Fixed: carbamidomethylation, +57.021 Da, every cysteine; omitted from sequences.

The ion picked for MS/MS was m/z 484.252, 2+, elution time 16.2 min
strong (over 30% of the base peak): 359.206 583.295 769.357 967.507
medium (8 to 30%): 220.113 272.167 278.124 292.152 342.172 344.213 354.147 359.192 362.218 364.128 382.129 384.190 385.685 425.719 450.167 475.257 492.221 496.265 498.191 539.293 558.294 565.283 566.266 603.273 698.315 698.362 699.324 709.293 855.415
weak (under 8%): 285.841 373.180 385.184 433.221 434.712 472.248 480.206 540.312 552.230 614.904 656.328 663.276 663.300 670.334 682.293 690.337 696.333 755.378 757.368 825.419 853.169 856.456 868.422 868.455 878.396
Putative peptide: VVADSHSPR 99%
Monoisotopic mass: 966.4883 Da
Share of listed intensity explained: 47%
Species: Caulobacter vibrioides
Measured neutral mass: 966.489 Da
Stretches of unproven order: P8-R9
Fragment ions: y_2 272.167 | y_5++ 292.152 | y_3-NH3 342.172 | y_3 359.206 | y_7++ 385.184 | y_8-H2O++ 425.719 | y_8++ 434.712 | b_5 472.248 | y_4 496.265 | y_5-H2O 565.283 | y_5-NH3 566.266 | y_5 583.295 | b_7 696.333 | y_6 698.315 | y_7 769.357 | y_8 868.422

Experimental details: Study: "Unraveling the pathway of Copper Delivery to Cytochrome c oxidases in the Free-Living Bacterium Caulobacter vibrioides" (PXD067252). Derived from Caulobacter vibrioides NA1000. Protein cleavage by trypsin. The mass spectrometer was timsTOF Pro.